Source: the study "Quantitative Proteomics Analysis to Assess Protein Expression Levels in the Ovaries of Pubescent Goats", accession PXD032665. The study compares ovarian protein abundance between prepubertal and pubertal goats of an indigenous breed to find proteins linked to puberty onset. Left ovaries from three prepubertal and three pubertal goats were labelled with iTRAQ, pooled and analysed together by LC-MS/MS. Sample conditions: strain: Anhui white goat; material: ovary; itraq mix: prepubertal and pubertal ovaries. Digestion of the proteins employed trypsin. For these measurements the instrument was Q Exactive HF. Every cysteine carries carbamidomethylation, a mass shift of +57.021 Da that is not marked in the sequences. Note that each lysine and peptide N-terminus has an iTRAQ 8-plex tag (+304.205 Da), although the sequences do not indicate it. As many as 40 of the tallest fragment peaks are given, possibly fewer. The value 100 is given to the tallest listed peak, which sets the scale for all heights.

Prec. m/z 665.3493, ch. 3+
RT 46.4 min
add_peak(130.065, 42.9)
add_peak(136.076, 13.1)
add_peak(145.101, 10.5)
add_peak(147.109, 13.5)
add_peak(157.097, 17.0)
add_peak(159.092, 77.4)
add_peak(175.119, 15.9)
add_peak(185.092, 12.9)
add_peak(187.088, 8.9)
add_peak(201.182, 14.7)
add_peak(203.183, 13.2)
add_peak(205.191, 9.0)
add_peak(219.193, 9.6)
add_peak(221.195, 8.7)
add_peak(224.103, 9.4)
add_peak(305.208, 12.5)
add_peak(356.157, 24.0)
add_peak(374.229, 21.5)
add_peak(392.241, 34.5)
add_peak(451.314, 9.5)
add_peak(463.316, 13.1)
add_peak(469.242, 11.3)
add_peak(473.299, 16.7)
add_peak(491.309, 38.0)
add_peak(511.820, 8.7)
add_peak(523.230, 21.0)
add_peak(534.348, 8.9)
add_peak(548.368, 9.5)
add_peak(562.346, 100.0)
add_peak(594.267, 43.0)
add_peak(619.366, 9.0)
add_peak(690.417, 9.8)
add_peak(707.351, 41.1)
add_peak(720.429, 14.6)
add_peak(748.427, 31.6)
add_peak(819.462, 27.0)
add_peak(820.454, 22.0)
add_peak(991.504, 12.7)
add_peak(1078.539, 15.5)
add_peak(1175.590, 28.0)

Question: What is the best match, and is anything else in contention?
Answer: SVAWAPSGNLLATCSR [almost certain, 99%]

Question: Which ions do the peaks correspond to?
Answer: 157.097 int(PS-CO), 159.092 imm. W, 175.119 y1, 185.092 int(PS), 356.157 int(PSGN), 392.241 b1, 463.316 a2, 469.242 int(PSGNL), 473.299 b2-H2O, 491.309 b2, 523.230 y4, 534.348 a3, 562.346 b3, 594.267 y5, 707.351 y6, 720.429 a4, 748.427 b4, 819.462 b5, 991.504 y9, 1078.539 y10, 1175.590 y11

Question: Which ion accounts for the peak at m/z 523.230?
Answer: mz=523.230; ion=y4; description=the last 4 residues (TCSR), charge 1+

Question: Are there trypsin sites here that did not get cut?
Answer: No missed sites.

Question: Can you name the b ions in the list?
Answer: b1, b2, b3, b4 and b5.

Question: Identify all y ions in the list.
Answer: y1, y4, y5, y6, y9, y10 and y11.